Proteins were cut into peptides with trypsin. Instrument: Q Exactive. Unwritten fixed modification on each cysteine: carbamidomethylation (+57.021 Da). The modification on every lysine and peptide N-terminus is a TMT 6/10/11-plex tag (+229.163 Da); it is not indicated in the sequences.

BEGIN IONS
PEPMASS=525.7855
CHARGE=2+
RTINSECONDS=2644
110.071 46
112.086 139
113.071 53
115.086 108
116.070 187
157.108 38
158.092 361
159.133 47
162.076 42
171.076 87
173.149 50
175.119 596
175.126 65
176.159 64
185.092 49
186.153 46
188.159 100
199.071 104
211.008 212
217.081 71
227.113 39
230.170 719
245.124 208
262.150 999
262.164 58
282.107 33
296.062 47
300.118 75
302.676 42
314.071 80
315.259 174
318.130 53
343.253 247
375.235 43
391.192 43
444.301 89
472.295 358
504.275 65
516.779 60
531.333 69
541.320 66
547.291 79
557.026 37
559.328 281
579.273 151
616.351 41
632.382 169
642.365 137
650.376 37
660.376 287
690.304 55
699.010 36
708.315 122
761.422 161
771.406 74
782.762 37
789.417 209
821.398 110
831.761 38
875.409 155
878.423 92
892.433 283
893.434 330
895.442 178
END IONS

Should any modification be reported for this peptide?
No, none.

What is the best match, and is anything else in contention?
{"LESTESR": "99%"}

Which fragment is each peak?
- 112.09: R-NH3 immonium
- 157.11: y1-H2O
- 158.09: y1-NH3
- 175.12: y1
- 199.07: internal-ES-H2O
- 217.08: internal-ES
- 230.17: tag ion
- 245.12: y2-NH3
- 262.15: y2
- 300.12: internal-EST-H2O
- 315.26: a1
- 318.13: internal-EST
- 343.25: b1
- 391.19: y3
- 444.30: a2
- 472.30: b2
- 516.78: precursor-H2O++
- 531.33: a3
- 541.32: b3-H2O
- 559.33: b3
- 579.27: y5
- 632.38: a4
- 642.37: b4-H2O
- 660.38: b4
- 690.30: y6-H2O
- 708.32: y6
- 761.42: a5
- 771.41: b5-H2O
- 789.42: b5

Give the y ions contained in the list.
y1, y2, y3, y5 and y6.

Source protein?
Prelamin-A/C (LMNA, P02545), residues 421 to 427.

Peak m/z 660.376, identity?
The signal at m/z 660.376 is annotated b4: the first 4 residues (LEST), charge 1+.